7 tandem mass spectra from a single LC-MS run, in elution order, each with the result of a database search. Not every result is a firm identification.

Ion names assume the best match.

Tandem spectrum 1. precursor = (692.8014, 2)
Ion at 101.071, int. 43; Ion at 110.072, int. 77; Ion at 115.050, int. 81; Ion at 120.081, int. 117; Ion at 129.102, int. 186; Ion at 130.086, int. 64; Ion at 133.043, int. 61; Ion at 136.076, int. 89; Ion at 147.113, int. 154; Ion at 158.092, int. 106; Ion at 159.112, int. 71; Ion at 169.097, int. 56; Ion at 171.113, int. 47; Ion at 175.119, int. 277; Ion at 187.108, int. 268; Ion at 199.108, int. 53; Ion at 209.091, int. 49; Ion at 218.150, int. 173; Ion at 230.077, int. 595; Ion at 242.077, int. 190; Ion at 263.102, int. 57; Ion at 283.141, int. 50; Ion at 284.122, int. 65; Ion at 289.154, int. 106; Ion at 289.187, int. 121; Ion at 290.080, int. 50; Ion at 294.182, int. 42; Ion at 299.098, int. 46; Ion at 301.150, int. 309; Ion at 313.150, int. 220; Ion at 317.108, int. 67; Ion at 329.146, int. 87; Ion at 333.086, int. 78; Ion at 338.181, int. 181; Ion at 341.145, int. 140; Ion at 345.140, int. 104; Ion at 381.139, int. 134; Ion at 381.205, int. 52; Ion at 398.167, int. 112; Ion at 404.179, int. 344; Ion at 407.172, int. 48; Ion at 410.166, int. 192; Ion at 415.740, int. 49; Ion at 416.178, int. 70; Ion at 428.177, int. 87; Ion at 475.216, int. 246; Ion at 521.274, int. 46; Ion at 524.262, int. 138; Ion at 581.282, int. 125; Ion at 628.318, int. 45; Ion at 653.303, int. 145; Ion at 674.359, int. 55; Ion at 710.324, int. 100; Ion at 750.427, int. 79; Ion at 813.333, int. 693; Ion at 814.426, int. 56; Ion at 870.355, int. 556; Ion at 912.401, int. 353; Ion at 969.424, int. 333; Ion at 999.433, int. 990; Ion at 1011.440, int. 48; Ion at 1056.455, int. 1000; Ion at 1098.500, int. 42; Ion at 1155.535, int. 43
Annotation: 175.12 -> y1; 338.18 -> y2; 524.26 -> y3; 710.32 -> y4; 870.36 -> y5; 969.42 -> y6; 1056.46 -> y7; 1155.54 -> y8; 115.05 -> b2; 230.08 -> b3; 329.15 -> b4; 416.18 -> b5; 158.09 -> y1-NH3; 398.17 -> b5-H2O; 301.15 -> a4; 133.04 -> imm C(cam); 136.08 -> imm Y
Leading candidate: GGDVSVC(+57.02)E(+57.02)WYR
Assignment confidence: 65%

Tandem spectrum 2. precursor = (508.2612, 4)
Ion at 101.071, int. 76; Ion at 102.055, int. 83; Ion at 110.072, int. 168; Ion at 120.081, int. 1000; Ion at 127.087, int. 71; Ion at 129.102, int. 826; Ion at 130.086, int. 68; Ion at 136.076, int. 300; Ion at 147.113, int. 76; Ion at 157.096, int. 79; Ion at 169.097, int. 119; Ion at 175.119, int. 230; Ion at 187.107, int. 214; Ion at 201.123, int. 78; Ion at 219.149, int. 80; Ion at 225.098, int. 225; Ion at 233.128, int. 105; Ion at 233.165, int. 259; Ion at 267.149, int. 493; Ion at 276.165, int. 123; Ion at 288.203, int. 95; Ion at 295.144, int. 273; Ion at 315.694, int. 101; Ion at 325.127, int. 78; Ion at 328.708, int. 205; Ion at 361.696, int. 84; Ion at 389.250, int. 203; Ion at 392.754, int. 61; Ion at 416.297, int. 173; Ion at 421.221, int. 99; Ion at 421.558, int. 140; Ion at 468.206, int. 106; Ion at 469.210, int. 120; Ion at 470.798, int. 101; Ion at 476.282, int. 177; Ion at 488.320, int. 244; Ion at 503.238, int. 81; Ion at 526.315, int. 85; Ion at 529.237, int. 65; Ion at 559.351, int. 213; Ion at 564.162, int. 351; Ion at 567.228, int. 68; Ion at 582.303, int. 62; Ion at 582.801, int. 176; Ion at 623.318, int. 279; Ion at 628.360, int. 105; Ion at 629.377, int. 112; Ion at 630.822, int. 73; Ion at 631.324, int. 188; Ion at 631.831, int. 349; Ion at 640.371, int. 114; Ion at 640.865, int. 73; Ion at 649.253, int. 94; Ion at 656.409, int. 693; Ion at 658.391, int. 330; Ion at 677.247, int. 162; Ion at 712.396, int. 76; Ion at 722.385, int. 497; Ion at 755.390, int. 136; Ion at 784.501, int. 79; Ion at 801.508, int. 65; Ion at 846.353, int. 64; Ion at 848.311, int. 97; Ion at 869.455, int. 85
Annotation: 175.12 -> y1; 276.17 -> y2; 389.25 -> y3; 488.32 -> y4; 559.35 -> y5; 656.41 -> y6; 328.71 -> y6(2+); 784.50 -> y7; 392.75 -> y7(2+); 470.80 -> y9(2+); 225.10 -> b2; 564.16 -> b5; 677.25 -> b6; 848.31 -> b8; 526.32 -> y10-H2O(2+); 640.37 -> y12-NH3(2+); 649.25 -> a6; 102.06 -> imm E; 110.07 -> imm H
Leading candidate: SHAEDLGNLEGVKPAVLTR + an aluminium ion in place of three protons (+23.958 Da) (site open)
Assignment confidence: 90%
Species: Mus musculus

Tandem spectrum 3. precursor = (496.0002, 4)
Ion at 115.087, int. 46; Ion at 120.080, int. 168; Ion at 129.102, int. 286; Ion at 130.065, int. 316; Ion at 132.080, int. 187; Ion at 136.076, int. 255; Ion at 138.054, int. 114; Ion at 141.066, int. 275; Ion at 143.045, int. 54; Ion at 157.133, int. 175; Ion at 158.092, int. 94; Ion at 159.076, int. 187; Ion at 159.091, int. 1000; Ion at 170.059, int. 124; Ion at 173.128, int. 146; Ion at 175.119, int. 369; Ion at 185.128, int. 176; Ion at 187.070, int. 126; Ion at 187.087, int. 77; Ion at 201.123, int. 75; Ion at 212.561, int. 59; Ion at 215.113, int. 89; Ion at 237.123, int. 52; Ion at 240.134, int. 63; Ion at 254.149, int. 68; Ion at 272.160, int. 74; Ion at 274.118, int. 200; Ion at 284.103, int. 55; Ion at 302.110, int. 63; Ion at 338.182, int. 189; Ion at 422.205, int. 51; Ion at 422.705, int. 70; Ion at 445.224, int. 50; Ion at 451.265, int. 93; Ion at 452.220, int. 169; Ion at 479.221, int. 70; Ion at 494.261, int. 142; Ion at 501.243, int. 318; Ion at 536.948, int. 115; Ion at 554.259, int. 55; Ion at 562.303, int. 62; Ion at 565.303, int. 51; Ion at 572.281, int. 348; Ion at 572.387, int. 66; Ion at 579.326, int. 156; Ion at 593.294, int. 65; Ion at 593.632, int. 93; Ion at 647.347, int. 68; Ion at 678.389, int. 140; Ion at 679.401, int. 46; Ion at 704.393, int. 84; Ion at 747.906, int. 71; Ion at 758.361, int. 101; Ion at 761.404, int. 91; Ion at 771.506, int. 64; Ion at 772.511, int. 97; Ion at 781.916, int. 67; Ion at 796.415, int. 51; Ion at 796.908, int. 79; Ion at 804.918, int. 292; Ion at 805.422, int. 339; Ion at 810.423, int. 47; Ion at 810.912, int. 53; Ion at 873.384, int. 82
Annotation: 175.12 -> y1; 338.18 -> y2; 451.27 -> y3; 579.33 -> y4; 678.39 -> y5; 647.35 -> y10(2+); 761.40 -> y12(2+); 804.92 -> y13(2+); 536.95 -> y13(3+); 187.07 -> b2; 158.09 -> y1-NH3; 562.30 -> y4-NH3; 796.42 -> y13-NH3(2+); 159.08 -> a2; 136.08 -> imm Y; 159.09 -> imm W; 805.42 -> y13(2+) isotope
Leading candidate: ADWSS(+27.99)LSRDEKVQLYR
Assignment confidence: 70%
Other possibilities: ADWS(+27.99)SLSRDEKVQLYR (prob. 5%); ADWSSLS(+27.99)RDEKVQLYR (prob. 5%)
The site of the modification is ambiguous.

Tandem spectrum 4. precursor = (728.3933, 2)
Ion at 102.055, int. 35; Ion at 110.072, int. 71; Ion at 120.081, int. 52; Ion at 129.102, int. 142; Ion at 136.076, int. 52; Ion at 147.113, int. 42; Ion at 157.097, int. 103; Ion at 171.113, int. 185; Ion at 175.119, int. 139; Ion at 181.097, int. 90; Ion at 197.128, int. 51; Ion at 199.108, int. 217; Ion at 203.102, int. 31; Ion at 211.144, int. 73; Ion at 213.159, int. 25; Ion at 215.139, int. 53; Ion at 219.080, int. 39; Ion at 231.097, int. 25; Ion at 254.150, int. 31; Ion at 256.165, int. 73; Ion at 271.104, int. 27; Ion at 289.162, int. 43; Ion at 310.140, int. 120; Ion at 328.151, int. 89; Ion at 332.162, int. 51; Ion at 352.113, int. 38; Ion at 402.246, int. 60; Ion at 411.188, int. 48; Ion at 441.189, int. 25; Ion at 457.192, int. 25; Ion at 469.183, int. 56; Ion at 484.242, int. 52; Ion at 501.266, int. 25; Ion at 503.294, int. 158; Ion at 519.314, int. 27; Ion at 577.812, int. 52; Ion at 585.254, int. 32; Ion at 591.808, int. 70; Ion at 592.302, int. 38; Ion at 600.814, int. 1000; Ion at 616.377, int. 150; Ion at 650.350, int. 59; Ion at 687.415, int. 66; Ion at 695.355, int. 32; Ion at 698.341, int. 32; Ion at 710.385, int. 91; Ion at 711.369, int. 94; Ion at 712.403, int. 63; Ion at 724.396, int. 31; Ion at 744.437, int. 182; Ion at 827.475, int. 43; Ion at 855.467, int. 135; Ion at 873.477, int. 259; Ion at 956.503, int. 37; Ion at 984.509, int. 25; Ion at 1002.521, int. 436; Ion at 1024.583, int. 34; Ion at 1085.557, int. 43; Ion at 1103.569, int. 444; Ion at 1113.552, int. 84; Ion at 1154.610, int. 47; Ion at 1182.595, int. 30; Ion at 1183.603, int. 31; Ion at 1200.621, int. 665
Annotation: 175.12 -> y1; 289.16 -> y2; 402.25 -> y3; 503.29 -> y4; 616.38 -> y5; 687.42 -> y6; 744.44 -> y7; 873.48 -> y8; 1002.52 -> y9; 1103.57 -> y10; 1200.62 -> y11; 600.81 -> y11(2+); 650.35 -> y12(2+); 157.10 -> b2; 256.17 -> b3; 855.47 -> y8-H2O; 984.51 -> y9-H2O; 1085.56 -> y10-H2O; 1183.60 -> y11-NH3; 591.81 -> y11-H2O(2+); 592.30 -> y11-NH3(2+); 129.10 -> a2; 171.11 -> internal PT-CO; 181.10 -> internal PT-H2O; 197.13 -> internal VP; 199.11 -> internal PT; 203.10 -> internal TE-CO; 215.14 -> internal LT; 231.10 -> internal TE; 254.15 -> internal GVP; 310.14 -> internal PTE-H2O; 328.15 -> internal PTE; 457.19 -> internal PTET(+27.99); 585.25 -> internal PTET(+27.99)GA; 102.06 -> imm E
Leading candidate: VGVPTET(+27.99)GALTLNR
Assignment confidence: 90%
Elemental formula: C62H106N18O22 | Mass error: -0.6 ppm | Explained intensity: 79% | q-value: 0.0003 | Species: Mus musculus

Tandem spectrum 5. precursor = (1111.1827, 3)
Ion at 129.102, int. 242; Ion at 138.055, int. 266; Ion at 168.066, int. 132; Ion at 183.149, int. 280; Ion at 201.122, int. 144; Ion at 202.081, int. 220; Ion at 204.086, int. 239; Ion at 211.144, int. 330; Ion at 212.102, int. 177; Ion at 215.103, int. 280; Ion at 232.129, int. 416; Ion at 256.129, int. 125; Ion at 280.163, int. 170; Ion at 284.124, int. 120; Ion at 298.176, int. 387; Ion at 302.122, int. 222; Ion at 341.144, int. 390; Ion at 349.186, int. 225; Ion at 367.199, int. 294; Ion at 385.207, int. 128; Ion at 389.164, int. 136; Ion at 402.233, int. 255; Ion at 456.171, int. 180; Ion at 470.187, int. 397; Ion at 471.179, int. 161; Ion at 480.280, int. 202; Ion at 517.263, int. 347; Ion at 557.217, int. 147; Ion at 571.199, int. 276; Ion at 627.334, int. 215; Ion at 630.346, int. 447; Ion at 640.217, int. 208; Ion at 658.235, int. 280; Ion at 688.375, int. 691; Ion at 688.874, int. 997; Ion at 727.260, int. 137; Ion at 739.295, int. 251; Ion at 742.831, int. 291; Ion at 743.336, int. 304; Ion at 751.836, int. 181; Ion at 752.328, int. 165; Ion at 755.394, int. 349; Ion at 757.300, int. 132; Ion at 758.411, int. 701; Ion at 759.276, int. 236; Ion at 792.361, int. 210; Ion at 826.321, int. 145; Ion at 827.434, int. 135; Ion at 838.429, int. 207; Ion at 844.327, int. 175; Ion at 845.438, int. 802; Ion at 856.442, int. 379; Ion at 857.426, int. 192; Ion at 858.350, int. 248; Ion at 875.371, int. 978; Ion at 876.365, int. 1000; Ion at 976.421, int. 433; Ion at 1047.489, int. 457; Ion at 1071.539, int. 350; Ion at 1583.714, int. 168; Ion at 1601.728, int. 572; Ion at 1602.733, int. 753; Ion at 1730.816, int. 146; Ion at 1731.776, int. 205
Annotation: 232.13 -> y2; 875.37 -> y8; 976.42 -> y9; 1730.82 -> y16; 402.23 -> b4; 517.26 -> b5; 630.35 -> b6; 758.41 -> b7; 845.44 -> b8; 1071.54 -> b10; 751.84 -> b15(2+); 1601.73 -> b16; 215.10 -> y2-NH3; 389.16 -> y4-NH3; 858.35 -> y8-NH3; 385.21 -> b4-NH3; 827.43 -> b8-H2O; 742.83 -> b15-H2O(2+); 1583.71 -> b16-H2O; 792.36 -> b16-H2O(2+); 280.16 -> internal PLS-H2O; 284.12 -> internal PEG; 298.18 -> internal PLS; 341.14 -> internal PNE; 456.17 -> internal PEGGD; 470.19 -> internal PNEE; 557.22 -> internal PNEES; 571.20 -> internal PEGGDN(+0.98); 627.33 -> internal PLSSIE; 743.34 -> b15-H2O(2+) isotope; 1602.73 -> b16 isotope
Leading candidate: KSSVDIQSPEGGDN(+0.98)SVPLSSIEQTPNEESSNV
Assignment confidence: 80%

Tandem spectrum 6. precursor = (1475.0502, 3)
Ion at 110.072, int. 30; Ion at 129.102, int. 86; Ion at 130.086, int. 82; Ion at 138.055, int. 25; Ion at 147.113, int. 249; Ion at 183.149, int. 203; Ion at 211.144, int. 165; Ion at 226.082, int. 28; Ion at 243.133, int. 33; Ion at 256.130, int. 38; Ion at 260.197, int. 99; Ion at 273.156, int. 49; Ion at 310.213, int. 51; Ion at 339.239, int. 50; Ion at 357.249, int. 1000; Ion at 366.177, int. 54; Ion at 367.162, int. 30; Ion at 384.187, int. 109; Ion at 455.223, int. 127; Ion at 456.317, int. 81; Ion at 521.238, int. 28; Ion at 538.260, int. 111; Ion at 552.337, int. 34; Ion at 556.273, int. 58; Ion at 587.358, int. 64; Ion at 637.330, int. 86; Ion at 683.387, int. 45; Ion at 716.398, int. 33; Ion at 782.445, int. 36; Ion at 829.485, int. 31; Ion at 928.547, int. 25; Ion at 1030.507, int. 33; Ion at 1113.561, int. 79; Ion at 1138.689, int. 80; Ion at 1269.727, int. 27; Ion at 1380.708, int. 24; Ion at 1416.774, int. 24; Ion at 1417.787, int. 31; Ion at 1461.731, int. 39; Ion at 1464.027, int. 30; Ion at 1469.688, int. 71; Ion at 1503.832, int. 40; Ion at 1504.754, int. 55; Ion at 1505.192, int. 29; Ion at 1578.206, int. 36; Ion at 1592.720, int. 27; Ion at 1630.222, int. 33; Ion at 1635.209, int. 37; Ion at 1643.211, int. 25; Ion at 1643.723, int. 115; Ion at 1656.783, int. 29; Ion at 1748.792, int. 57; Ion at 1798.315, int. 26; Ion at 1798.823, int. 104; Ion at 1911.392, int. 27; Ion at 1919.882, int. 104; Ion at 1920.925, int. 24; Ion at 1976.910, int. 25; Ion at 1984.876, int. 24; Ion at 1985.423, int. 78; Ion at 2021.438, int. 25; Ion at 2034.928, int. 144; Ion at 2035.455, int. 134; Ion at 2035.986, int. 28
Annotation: 147.11 -> y1; 260.20 -> y2; 357.25 -> y3; 456.32 -> y4; 587.36 -> y5; 716.40 -> y6; 829.49 -> y7; 928.55 -> y8; 1138.69 -> y10; 1269.73 -> y11; 1503.83 -> y13; 256.13 -> b2; 384.19 -> b3; 455.22 -> b4; 556.27 -> b5; 1113.56 -> b10; 1380.71 -> b13; 1643.21 -> b29(2+); 129.10 -> y1-H2O; 130.09 -> y1-NH3; 339.24 -> y3-H2O; 366.18 -> b3-H2O; 367.16 -> b3-NH3; 538.26 -> b5-H2O; 637.33 -> b6-H2O; 183.15 -> internal PI-CO; 211.14 -> internal PI; 243.13 -> internal EI; 310.21 -> internal PIV; 552.34 -> internal PIVLE; 110.07 -> imm H
Leading candidate: (+27.99)-LNQATVTSNRPGLFYGQC(+57.02)SEIC(+57.02)GSNHSFMPIVLEMVPLK
Assignment confidence: 85%
Elemental formula: C193H304N52O59S4 | Mass error: +0.4 ppm | Explained intensity: 67% | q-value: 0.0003

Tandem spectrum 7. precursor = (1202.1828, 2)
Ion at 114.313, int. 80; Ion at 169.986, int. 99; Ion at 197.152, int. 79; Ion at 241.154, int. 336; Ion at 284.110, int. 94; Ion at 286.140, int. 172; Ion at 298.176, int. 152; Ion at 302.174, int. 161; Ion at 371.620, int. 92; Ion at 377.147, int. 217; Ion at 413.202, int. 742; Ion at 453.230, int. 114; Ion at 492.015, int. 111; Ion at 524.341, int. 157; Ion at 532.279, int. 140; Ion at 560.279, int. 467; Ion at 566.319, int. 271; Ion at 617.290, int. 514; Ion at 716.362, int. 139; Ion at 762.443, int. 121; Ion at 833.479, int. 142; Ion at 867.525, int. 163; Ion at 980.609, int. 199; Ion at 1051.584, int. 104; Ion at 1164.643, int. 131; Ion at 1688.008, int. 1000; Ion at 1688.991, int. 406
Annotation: 1051.58 -> y9; 1688.01 -> y15; 241.15 -> b2; 298.18 -> b3; 413.20 -> b4; 560.28 -> b5; 617.29 -> b6; 716.36 -> b7; 532.28 -> a5; 286.14 -> internal IGD; 377.15 -> internal GDFG; 524.34 -> internal PISIL
Leading candidate: (+27.99)-VIGDFGVPISILIMVLVDSFIK
Assignment confidence: 40%

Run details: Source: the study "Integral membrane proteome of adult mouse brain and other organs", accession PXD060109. The sample comes from Mus musculus. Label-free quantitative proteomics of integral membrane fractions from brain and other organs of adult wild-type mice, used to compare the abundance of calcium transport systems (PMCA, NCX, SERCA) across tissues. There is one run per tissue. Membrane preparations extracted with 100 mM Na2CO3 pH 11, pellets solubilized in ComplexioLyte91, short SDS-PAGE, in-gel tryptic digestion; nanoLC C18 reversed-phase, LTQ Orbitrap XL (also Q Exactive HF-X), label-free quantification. Digestion: trypsin.